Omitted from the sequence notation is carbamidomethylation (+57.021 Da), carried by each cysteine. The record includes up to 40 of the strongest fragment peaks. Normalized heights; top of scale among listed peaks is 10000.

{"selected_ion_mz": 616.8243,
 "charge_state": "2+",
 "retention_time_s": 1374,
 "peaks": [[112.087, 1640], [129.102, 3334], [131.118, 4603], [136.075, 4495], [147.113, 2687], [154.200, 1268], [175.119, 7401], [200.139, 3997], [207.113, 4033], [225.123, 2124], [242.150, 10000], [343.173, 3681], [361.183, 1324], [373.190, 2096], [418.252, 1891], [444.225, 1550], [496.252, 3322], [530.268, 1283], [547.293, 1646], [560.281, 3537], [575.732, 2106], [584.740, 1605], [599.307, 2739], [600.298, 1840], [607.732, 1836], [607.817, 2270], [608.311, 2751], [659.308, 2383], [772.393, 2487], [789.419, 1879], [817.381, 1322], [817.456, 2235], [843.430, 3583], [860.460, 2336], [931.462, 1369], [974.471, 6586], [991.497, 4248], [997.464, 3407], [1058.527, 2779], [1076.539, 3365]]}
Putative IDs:
- LQMALEESRR 99%
Formula: C50H89N17O17S
Calculated monoisotopic mass: 1231.6343 Da
Mass error: -0.2 ppm
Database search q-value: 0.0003
Precursor neutral mass: 1231.634 Da
Stretches of unproven order: L5-E6, S8-R9
Fragment matches:
175.12,y1
418.25,y3
547.29,y4
789.42,y6
860.46,y7
991.50,y8
496.25,y8++
560.28,y9++
242.15,b2
373.19,b3
444.23,b4
1058.53,b9
530.27,y4-NH3
659.31,y5-NH3
772.39,y6-NH3
843.43,y7-NH3
974.47,y8-NH3
225.12,b2-NH3
607.82,precursor-H2O++
608.31,precursor-NH3++
112.09,imm. R-NH3

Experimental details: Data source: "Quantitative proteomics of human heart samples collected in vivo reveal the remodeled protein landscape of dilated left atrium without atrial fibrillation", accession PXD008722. Derived from Homo sapiens. Digestion enzyme: trypsin. The spectra come from Q Exactive, and fragmentation was by HCD.